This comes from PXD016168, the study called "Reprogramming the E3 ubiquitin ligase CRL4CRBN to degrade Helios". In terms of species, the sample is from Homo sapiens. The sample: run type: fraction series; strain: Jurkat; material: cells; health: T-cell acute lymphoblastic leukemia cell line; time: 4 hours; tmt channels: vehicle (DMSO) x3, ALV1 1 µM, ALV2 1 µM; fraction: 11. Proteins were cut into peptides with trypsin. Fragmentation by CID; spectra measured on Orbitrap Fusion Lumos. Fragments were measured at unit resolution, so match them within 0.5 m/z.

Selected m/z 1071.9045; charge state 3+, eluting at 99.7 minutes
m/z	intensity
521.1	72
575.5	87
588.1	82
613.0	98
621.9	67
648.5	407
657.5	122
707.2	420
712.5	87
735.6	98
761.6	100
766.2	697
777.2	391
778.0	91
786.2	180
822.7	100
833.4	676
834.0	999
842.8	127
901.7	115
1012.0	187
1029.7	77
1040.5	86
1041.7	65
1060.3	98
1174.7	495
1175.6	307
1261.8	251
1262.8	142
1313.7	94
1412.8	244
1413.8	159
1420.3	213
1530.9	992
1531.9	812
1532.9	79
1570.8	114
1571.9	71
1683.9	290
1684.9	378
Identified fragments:
ion	m/z
b8²⁺	521.1
y3	575.5
y9²⁺	588.1
b10²⁺	621.9
b11²⁺ or y4-NH3	657.5
b12²⁺	707.2
b5	712.5
b13²⁺	735.6
y5	761.6
y13²⁺	766.2
b14-H2O²⁺	777.2
b14²⁺	786.2
y14²⁺	822.7
b15-H2O²⁺	833.4
b15²⁺	842.8
y16²⁺	901.7
b8	1040.5
b20-H2O²⁺	1060.3
y9	1174.7
y9 isotope	1175.6
y10	1261.8
y10 isotope	1262.8
b11	1313.7
b12	1412.8
b12 isotope	1413.8
y13	1530.9
y13 isotope	1531.9
b14	1570.8
b14 isotope	1571.9
b15	1683.9
b15 isotope	1684.9
Proposed peptide: [TMT6plex]-QEGPATQVDSAVGTLPATSPQSTSVQAK[TMT6plex]
P(correct): 90%
Modifications: a TMT 6/10/11-plex tag on the N-terminus and a TMT 6/10/11-plex tag on K28
Calculated monoisotopic mass: 3212.6930 Da
Share of listed intensity explained: 78%
Protein's organism: Homo sapiens
Measured neutral mass: 3212.692 Da
Order taken from the database: Q1-A5, T6-V8, D9-S10, P16-T18, P20-T23, S24-V25, Q26-K28